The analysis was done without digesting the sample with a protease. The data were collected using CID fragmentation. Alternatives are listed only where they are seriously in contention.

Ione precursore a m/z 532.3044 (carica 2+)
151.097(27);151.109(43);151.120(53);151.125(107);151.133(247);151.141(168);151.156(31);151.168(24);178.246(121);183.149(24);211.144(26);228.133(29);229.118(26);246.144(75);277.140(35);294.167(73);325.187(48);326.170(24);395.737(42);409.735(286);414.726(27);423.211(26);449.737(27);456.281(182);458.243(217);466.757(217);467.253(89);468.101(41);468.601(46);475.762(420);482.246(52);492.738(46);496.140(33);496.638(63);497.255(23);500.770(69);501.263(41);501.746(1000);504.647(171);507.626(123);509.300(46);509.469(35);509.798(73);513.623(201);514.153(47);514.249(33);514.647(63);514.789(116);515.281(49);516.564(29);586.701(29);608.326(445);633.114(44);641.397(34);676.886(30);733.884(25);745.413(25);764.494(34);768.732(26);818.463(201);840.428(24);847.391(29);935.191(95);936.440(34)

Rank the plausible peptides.
HREGKPINL
P(correct): 99%

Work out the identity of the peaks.
228.133 is y2-H2O, 229.118 is y2-NH3, 246.144 is y2, 277.140 is b2-NH3, 294.167 is b2, 325.187 is internal-PIN, 409.735 is b7²⁺, 423.211 is b3, 456.281 is y4, 458.243 is b8-NH3²⁺, 466.757 is b8²⁺, 608.326 is b5, 641.397 is y6, 818.463 is b7

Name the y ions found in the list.
y2, y4 and y6.

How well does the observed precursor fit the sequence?
The error is +0.8 ppm relative to the theoretical m/z of 532.3040.